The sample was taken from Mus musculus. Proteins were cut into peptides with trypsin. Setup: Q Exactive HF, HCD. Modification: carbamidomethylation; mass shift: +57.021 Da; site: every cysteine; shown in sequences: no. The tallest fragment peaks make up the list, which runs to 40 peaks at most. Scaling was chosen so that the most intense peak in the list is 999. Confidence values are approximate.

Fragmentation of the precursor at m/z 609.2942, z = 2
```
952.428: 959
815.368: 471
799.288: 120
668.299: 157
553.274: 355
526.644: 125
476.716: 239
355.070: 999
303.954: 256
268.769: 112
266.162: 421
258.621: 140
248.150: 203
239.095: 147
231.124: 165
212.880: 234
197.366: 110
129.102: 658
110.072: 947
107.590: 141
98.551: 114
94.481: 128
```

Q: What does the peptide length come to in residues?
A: Residues: 9.

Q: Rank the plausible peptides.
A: {"HKHFDQSYR": 0.99}

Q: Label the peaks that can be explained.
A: 952.428 y7, 110.072 imm(H), 815.368 y6, 266.162 b2, 553.274 y4, 476.716 y7 2+, 248.150 b2-H2O, 668.299 y5